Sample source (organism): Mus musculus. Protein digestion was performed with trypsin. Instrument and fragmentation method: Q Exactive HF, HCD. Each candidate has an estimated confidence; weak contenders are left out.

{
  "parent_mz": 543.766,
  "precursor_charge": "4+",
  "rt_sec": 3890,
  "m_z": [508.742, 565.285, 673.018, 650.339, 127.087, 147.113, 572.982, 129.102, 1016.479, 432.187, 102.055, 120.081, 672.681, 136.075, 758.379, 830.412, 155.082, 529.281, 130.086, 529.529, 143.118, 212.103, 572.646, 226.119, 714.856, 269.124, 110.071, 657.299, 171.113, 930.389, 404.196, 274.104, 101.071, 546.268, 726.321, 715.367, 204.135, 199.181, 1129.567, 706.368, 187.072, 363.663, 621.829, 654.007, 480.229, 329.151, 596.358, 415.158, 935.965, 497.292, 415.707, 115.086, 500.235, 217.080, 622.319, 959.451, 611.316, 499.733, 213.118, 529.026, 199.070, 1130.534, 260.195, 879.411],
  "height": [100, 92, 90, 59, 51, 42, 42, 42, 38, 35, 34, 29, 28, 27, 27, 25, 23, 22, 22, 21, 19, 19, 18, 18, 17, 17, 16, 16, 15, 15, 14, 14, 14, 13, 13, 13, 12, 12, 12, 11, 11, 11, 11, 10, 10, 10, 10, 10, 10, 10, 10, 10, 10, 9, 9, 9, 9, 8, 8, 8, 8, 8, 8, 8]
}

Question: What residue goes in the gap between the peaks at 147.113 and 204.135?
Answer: gap=57.022; residue=glycine (G); residue mass=57.021

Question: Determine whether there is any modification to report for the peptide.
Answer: No reportable modification.

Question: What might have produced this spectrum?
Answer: NPGYPQSEGLLGECMVRHGK [98%]

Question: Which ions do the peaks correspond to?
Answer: imm(Q) = 101.071, imm(E) = 102.055, imm(H) = 110.071, internal PG-CO = 127.087, y1-H2O = 129.102, y1-NH3 = 130.086, imm(Y) = 136.075, internal GL-CO = 143.118, y1 = 147.113, internal PG = 155.082, internal GL = 171.113, internal EG = 187.072, internal SE-H2O = 199.070, y2 = 204.135, b2 = 212.103, internal SE = 217.080, internal PQ = 226.119, b3 = 269.124, internal SEG = 274.104, a4 = 404.196, b4-NH3 = 415.158, y7^2+ = 415.707, b4 = 432.187, y8^2+ = 480.229, y4 = 497.292, y9-H2O^2+ = 499.733, y9-NH3^2+ = 500.235, y9^2+ = 508.742, y10^2+ = 565.285, y5 = 596.358, y11^2+ = 621.829, y12^2+ = 650.339, b6 = 657.299, y13^2+ = 714.856, b7-H2O = 726.321, y14^2+ = 758.379, y7 = 830.412, b9 = 930.389, y8 = 959.451, y9 = 1016.479, y10 = 1129.567

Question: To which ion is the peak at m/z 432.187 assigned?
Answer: m/z 432.187 corresponds to b4, i.e. the first 4 residues (NPGY), charge 1+.

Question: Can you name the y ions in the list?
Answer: y1, y2, y4, y5, y7, y8, y9, y10, y11, y12, y13 and y14.

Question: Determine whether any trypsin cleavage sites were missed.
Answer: n = 1; after R17.

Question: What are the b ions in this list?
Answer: b2, b3, b4, b6 and b9.